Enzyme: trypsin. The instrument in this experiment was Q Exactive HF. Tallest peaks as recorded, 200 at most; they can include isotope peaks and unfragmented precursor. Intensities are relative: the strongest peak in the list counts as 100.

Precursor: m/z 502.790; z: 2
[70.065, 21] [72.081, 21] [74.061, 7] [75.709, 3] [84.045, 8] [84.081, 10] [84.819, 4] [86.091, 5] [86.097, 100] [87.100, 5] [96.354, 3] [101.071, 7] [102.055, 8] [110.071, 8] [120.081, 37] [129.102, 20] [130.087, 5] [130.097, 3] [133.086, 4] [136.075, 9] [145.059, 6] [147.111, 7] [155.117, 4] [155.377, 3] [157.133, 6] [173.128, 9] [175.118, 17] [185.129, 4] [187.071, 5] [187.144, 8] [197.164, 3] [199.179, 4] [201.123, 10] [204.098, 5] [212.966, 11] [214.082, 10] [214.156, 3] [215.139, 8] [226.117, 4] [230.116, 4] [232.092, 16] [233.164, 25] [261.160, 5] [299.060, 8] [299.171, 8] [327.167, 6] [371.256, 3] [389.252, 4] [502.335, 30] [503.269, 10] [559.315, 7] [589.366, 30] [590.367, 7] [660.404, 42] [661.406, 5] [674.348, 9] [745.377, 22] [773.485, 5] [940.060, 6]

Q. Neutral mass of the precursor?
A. The value is 1003.565 Da, the product of (m/z − 1.00728) and 2.

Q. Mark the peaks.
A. 175.118 = y1 +R, 389.252 = y3 +TL, 589.366 = y5 +SL, 660.404 = y6 +A, 773.485 = y7 +L, 145.059 = b2 +SG, 232.092 = b3 +S, 214.082 = b3-H2O, 327.167 = b4-H2O, 204.098 = a3, 74.061 = T immonium, 86.097 = L/I immonium, 87.100 = L/I immonium isotope, 590.367 = y5 isotope, 661.406 = y6 isotope

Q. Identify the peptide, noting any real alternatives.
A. SGSLASLTLR (confident, 99%)

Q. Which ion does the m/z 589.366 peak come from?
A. The ion at m/z 589.366 is y5, corresponding to the last 5 residues (SLTLR), charge 1+.

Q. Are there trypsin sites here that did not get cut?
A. Missed cleavages: none.

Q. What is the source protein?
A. Antigen peptide transporter 1 (TAP1, A6QPZ6), residues 491 to 500.

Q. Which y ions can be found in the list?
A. y1, y3, y5, y6 and y7.